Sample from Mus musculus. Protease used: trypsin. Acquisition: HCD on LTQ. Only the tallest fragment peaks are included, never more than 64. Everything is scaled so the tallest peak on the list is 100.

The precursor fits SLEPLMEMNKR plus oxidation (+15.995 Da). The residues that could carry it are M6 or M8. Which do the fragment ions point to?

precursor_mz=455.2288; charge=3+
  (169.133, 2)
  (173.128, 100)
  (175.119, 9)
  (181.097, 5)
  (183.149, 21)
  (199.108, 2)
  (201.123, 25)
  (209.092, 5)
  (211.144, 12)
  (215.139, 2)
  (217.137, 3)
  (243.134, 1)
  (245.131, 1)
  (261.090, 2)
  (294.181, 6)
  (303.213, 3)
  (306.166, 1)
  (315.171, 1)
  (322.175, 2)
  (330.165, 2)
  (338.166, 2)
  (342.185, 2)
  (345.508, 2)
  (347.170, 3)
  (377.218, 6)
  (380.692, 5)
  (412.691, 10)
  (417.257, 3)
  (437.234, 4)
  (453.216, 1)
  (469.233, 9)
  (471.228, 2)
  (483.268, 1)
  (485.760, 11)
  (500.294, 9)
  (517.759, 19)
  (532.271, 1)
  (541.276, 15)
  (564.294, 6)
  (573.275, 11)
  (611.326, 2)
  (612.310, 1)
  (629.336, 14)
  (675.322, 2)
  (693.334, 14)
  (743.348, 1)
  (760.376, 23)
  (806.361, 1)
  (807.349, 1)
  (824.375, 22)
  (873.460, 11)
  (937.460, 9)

The answer is M8, corresponding to SLEPLMEM(ox)NKR. The modification must be on M8, not on M6, to fit y5(2+) at 347.170, y4 at 564.294 and y5 at 693.334.

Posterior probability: 0.99
Ion assignments: y1 +R = 175.119, y2 +K = 303.213, y3 +N = 417.257, y4 +M(ox) = 564.294, y5 +E = 693.334, y5(2+) = 347.170, y6 +M = 824.375, y6(2+) = 412.691, y7 +L = 937.460, y7(2+) = 469.233, y8(2+) +P = 517.759, y8(3+) = 345.508, b2 +SL = 201.123, b3 +E = 330.165, y4-64 = 500.294, y5-64 = 629.336, y5-18 = 675.322, y5-64(2+) = 315.171, y5-18(2+) = 338.166, y6-64 = 760.376, y6-18 = 806.361, y6-17 = 807.349, y6-64(2+) = 380.692, y7-64 = 873.460, y7-64(2+) = 437.234, y8-64(2+) = 485.760, y9-18(2+) = 573.275, a2 = 173.128, PL-28 internal = 183.149, PL internal = 211.144, LE-28 internal = 215.139, LM-28 internal = 217.137, LE internal = 243.134, LM internal = 245.131, ME internal = 261.090, PLM internal = 342.185, EPLM internal = 471.228